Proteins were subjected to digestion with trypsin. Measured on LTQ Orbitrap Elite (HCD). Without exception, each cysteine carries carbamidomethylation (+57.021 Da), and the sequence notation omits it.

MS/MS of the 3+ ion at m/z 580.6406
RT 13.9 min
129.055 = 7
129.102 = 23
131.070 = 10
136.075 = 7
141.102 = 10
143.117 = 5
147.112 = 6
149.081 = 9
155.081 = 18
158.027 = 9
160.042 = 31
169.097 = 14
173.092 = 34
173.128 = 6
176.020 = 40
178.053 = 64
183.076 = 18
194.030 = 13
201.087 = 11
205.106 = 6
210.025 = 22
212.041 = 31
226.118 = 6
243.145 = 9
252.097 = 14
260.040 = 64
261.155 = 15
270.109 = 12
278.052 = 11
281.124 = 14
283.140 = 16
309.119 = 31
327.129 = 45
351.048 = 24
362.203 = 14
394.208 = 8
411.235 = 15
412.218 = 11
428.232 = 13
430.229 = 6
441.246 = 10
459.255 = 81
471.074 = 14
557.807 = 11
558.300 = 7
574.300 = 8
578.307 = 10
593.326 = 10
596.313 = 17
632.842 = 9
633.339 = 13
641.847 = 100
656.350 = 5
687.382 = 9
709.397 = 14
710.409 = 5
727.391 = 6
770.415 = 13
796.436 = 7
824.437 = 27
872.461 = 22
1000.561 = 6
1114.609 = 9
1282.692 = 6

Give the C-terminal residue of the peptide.
K, that is, lysine.

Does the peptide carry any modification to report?
Modifications to report: none.

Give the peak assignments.
* 147.112 = y1 +K
* 261.155 = y3 +GG
* 362.203 = y4 +T
* 459.255 = y5 +P
* 596.313 = y6 +H
* 709.397 = y7 +L
* 872.461 = y8 +Y
* 1000.561 = y9 +K
* 1114.609 = y10 +N
* 557.807 = y10++
* 593.326 = y11++ +A
* 1282.692 = y12 +P
* 641.847 = y12++
* 770.415 = y15++ +SGL
* 201.087 = b2 +EA
* 129.102 = y1-H2O
* 243.145 = y3-H2O
* 441.246 = y5-H2O
* 578.307 = y6-H2O
* 632.842 = y12-H2O++
* 633.339 = y12-NH3++
* 183.076 = b2-H2O
* 270.109 = b3-H2O
* 327.129 = b4-H2O
* 173.092 = a2
* 141.102 = int. PA-CO
* 169.097 = int. PA
* 283.140 = int. PAN
* 411.235 = int. PANK
* 574.300 = int. PANKY
* 687.382 = int. PANKYL
* 136.075 = immonium Y

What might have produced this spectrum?
EASGLPANKYLHPTGGK
Match probability: 99%

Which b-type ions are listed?
b2.